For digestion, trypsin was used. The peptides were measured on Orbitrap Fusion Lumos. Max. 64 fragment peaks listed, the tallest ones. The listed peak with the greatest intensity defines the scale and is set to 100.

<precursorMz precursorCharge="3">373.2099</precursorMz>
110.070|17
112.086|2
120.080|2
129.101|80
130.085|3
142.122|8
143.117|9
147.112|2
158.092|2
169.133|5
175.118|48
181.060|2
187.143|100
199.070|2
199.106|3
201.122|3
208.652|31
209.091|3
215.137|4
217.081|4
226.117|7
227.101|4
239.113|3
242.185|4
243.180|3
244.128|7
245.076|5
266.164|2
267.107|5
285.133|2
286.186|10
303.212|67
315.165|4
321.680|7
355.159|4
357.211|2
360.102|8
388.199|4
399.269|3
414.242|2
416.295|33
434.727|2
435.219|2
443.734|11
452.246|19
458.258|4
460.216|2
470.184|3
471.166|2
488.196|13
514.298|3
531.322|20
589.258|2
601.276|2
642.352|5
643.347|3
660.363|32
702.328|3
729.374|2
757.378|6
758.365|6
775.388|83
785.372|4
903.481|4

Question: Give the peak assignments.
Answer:
mz,ion
175.118,y1 +R
303.212,y2 +K
416.295,y3 +I
208.652,y3²⁺
531.322,y4 +D
266.164,y4²⁺
660.363,y5 +E
775.388,y6 +D
388.199,y6²⁺
903.481,y7 +K
452.246,y7²⁺
215.137,b2 +TI
458.258,b4 +KD
702.328,b6 +ED
158.092,y1-NH3
286.186,y2-NH3
399.269,y3-NH3
514.298,y4-NH3
642.352,y5-H2O
321.680,y5-H2O²⁺
757.378,y6-H2O
758.365,y6-NH3
443.734,y7-NH3²⁺
187.143,a2
217.081,int DE-CO
242.185,int IK
244.128,int KD
245.076,int DE
357.211,int IKD
360.102,int DED
488.196,int KDED
112.086,imm(R-NH3)

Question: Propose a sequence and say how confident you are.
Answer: TIKDEDIKR, 0.99

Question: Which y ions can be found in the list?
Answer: y1, y2, y3, y4, y5, y6 and y7.

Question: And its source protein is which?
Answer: DUF445 domain-containing protein (Fjoh_1763, A5FJ25), residues 146 to 154.